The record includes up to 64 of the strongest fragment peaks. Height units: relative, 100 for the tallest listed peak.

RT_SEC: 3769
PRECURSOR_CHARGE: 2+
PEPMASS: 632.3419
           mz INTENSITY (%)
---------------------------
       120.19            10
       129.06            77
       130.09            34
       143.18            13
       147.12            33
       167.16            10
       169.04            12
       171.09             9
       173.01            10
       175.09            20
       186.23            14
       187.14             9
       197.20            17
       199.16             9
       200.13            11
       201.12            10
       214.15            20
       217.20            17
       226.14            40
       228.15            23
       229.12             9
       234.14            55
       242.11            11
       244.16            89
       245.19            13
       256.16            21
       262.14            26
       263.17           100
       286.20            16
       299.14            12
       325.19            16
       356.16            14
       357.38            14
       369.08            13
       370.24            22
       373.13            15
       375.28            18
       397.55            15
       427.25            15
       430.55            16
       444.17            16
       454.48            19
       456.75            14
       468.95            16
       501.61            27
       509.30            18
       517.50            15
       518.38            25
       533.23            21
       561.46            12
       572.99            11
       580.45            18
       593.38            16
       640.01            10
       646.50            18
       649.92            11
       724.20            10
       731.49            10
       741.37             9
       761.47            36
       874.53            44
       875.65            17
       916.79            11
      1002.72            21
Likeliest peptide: NFKIDLTGMPK
Estimated confidence: 0.99
Mods: none; Elemental formula: C57H94N14O16S; Theoretical neutral mass: 1262.6693 Da; Measured neutral mass: 1262.669 Da
Ions assigned: imm F 120.19; y1-H2O 129.06; y1 147.12; y2-H2O 226.14; a2 234.14; y2 or b2-H2O 244.16; b2 262.14; y3 375.28; y5 533.23; y6 646.50; b6 731.49; y7 761.47; y8 874.53; y8 isotope 875.65; y9 1002.72

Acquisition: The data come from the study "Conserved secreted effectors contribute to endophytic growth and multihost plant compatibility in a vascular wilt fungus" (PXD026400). Species sampled: Fusarium oxysporum f. sp. lycopersici 4287. Protein cleavage by trypsin. Acquisition was done on LTQ Orbitrap Elite. Fragment masses are of low resolution, good to about 0.5 m/z.